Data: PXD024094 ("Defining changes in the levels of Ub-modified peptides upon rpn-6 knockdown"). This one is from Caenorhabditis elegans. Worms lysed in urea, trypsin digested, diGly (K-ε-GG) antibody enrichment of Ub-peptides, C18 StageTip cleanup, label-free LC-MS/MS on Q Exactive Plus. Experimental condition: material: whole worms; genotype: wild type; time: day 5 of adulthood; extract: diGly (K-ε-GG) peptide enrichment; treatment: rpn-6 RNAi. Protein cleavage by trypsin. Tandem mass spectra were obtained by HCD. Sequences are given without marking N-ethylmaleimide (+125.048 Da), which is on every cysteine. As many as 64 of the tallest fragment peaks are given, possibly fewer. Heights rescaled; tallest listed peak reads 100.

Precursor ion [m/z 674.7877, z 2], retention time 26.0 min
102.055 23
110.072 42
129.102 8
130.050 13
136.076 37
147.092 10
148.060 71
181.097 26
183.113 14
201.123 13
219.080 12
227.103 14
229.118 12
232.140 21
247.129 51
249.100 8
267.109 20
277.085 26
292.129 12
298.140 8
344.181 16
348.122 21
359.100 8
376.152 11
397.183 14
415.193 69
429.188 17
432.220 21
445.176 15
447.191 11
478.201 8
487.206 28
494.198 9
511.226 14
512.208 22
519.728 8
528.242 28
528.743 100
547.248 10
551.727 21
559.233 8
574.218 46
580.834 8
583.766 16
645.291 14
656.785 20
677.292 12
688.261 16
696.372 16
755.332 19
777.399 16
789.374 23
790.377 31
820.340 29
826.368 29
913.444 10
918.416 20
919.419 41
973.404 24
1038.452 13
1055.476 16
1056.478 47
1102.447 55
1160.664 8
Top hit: DGK[GG]NPEAM[Oxidation]EVE
Confidence: 0.99
Modified residues: a diglycine remnant of ubiquitin on K3 and oxidation on M8
Calculated mass: 1347.5613 Da
Intensity explained: 44%
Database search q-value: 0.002
From protein: 26S protease regulatory subunit 6A (rpt-5, O76371)
Precursor neutral mass: 1347.561 Da
Cleavage: one end was not made by the enzyme
Residues whose order the peaks leave open: D1-K3, P5-E6
Peak labels: 102.055 immonium E, 130.050 y1-H2O, 148.060 y1, 229.118 y2-H2O, 247.129 y2, 298.140 int. PEA, 348.122 int. EAM[Oxidation], 376.152 int. M[Oxidation]EV, 397.183 b3-H2O, 415.193 b3, 445.176 int. PEAM[Oxidation], 447.191 int. AM[Oxidation]EV, 478.201 b8-H2O²⁺, 487.206 b8²⁺, 511.226 b4-H2O, 512.208 b4-NH3, 551.727 b9²⁺, 574.218 int. PEAM[Oxidation]E, 755.332 b6, 820.340 y7, 826.368 b7, 973.404 b8, 1038.452 b9-CH4SO, 1102.447 b9